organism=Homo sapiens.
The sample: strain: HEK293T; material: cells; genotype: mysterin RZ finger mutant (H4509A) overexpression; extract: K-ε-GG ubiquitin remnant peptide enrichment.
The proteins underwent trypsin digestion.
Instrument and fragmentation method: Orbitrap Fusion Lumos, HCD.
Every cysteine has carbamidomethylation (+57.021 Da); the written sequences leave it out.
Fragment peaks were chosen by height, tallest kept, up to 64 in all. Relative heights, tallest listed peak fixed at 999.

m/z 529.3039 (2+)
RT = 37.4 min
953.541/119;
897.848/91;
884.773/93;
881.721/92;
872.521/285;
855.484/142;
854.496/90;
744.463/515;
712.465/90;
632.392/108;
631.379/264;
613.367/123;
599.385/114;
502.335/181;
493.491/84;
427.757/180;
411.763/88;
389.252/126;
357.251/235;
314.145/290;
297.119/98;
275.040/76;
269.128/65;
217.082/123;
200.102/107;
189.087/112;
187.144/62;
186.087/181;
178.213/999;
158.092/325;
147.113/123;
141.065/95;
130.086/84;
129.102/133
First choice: NAQLELK(+114.04)K [very high, 99%]
Modified residues: a diglycine remnant of ubiquitin on K7
Chemical formula: C45H80N14O15
Precursor error: +0.5 ppm
Matched intensity: 51%
Bond coverage: 6 of 7
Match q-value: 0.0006
Species: Homo sapiens
Measured neutral mass: 1056.593 Da
Residues whose order the peaks leave open: N1-A2
Assigned peaks: y(1)-H2O (129.102); y(1)-NH3 (130.086); y(1) (147.113); a(2) (158.092); b(2) (186.087); internal AQ (200.102); b(3)-NH3 (297.119); b(3) (314.145); y(2) (389.252); y(6)-H2O^2 (427.757); y(3) (502.335); y(4)-H2O (613.367); y(4) (631.379); y(5) (744.463); y(6) (872.521)